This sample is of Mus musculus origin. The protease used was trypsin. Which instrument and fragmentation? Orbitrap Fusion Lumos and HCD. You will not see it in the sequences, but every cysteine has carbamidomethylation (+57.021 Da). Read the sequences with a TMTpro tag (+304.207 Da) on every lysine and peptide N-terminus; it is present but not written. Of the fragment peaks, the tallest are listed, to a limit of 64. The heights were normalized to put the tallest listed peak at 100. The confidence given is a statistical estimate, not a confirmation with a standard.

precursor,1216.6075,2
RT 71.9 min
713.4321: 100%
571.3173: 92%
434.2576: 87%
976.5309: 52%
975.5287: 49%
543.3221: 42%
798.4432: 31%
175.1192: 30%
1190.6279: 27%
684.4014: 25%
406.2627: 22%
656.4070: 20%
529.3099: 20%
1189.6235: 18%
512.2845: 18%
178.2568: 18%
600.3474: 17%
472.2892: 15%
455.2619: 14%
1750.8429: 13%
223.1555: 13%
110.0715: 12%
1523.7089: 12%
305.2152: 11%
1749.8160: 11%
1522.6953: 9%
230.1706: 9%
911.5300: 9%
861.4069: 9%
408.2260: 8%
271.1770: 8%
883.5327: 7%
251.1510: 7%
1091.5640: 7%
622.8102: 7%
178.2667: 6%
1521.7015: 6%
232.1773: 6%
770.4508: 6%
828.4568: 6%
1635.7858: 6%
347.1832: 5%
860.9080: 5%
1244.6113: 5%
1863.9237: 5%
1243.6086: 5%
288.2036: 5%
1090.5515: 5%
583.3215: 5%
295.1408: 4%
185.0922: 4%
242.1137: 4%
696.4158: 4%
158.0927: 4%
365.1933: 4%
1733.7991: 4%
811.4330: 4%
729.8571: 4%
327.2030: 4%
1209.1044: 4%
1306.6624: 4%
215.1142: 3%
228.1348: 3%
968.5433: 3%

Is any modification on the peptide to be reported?
No.

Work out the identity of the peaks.
mz,ion
175.12,y1 +R
288.20,y2 +I
472.29,y4 +PS
529.31,y5 +G
600.35,y6 +A
713.43,y7 +I
828.46,y8 +D
975.53,y9 +F
1090.55,y10 +D
1189.62,y11 +V
1521.70,y14 +GCD
434.26,b1 +E
571.32,b2 +H
684.40,b3 +I
798.44,b4 +N
911.53,b5 +L
968.54,b6 +G
1243.61,b8 +CD
158.09,y1-NH3
271.18,y2-NH3
455.26,y4-NH3
512.28,y5-NH3
583.32,y6-NH3
811.43,y8-NH3
406.26,a1
543.32,a2
656.41,a3
770.45,a4
883.53,a5
185.09,internal PS
223.16,internal HI-CO
228.13,internal IN
242.11,internal GPS
251.15,internal HI
365.19,internal HIN
110.07,Imm-H
305.22,intact tag
976.53,y9 iso1
1244.61,b8 iso1
1522.70,y14 iso1
1523.71,y14 iso2

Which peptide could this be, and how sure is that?
EHINLGCDVDFDIAGPSIR
Confidence in the match: good
Close rivals: none close

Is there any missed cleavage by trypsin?
No site was missed.

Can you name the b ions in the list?
b1, b2, b3, b4, b5, b6 and b8.

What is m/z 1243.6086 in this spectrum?
m/z 1243.6086 = b8; the first 8 residues (EHINLGCD), charge 1+.

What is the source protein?
Non-selective voltage-gated ion channel VDAC1 (Vdac1, Q60932), residues 134 to 152.